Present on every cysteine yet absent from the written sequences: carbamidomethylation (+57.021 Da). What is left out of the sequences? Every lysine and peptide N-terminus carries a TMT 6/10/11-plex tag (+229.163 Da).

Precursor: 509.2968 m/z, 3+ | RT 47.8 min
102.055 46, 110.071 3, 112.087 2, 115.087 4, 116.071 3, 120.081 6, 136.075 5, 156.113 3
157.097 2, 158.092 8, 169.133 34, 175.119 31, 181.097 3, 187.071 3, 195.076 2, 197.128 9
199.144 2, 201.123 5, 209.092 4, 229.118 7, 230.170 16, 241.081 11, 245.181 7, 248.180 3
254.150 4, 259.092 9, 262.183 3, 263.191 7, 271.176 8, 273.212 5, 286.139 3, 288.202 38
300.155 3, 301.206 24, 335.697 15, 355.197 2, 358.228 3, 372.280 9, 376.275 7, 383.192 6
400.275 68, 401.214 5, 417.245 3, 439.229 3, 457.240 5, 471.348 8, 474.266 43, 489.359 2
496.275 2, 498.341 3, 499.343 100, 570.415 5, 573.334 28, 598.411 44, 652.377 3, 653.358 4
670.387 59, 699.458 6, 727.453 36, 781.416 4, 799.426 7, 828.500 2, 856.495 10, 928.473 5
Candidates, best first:
* AVVVEEPVGELR | almost certain, 99%
Theoretical neutral mass: 1524.8714 Da; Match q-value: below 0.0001; From protein: Phosphoribosylformylglycinamidine synthase (Pfas, Q5SUR0); Location: 996-1007; Observed mass: 1524.869 Da
Labelled peaks:
mz,ion
499.343,b3
400.275,b2
670.387,y6
102.055,E immonium
598.411,b4
474.266,y4
288.202,y2
727.453,b5
169.133,PV-CO internal
175.119,y1
573.334,y5
301.206,b1
230.170,tag ion
335.697,y6++
241.081,EE-H2O internal
856.495,b6
259.092,EE internal
197.128,PV internal
372.280,a2
471.348,a3
271.176,y2-NH3
158.092,y1-NH3
799.426,y7
229.118,VE internal
383.192,EPVG internal
699.458,a5
273.212,a1
928.473,y8
201.123,VE-CO internal
457.240,y4-NH3
570.415,a4
653.358,y6-NH3
781.416,y7-H2O
254.150,PVG internal
187.071,GE internal
300.155,GEL internal
652.377,y6-H2O
286.139,VGE internal
417.245,y3
496.275,PVGEL internal
199.144,VV internal
112.087,R-NH3 immonium
828.500,a6
157.097,VG internal

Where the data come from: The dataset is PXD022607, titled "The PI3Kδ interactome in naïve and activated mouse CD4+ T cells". The specimen is from Mus musculus. Recorded for this sample: material: CD4+ T cell blasts; extract: streptavidin affinity purification; mixed: p110δ-AviTag vs control pull-down, unstimulated vs TCR-stimulated. The sample was digested using trypsin. Fragmentation: HCD; instrument: Q Exactive Plus.